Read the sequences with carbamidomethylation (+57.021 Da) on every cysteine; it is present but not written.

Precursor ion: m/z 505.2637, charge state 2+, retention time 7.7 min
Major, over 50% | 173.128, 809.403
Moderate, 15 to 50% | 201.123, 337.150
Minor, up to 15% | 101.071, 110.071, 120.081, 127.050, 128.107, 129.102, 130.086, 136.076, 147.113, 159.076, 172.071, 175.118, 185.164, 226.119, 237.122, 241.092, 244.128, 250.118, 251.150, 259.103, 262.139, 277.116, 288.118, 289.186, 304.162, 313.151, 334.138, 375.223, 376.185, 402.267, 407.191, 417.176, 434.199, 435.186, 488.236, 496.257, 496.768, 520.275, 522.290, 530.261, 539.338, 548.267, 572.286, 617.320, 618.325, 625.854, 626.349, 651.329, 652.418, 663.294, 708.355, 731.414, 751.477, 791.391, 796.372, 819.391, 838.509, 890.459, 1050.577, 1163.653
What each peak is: 147.113 y1; 262.139 y2; 375.223 y3; 522.290 y4; 651.329 y5; 708.355 y6; 809.403 y7; 201.123 b2; 488.236 b5; 129.102 y1-18; 130.086 y1-17; 244.128 y2-18; 791.391 y7-18; 890.459 y8-18; 173.128 a2; 496.257 precursor-18^2; 159.076 internal TG; 277.116 internal EF; 288.118 internal TGE; 334.138 internal GEF; 376.185 internal FID; 435.186 internal TGEF; 120.081 Imm-F
Interpretation: TVTGEFIDK - 99%
Error: +0.1 ppm | Observed mass: 1008.513 Da | Stretches of unproven order: T1-V2

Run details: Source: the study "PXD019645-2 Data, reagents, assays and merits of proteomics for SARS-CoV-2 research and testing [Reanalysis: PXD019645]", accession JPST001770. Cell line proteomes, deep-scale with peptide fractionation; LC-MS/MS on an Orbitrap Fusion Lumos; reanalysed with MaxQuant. Proteolysis was carried out with trypsin. The spectra were recorded on Orbitrap Fusion Lumos.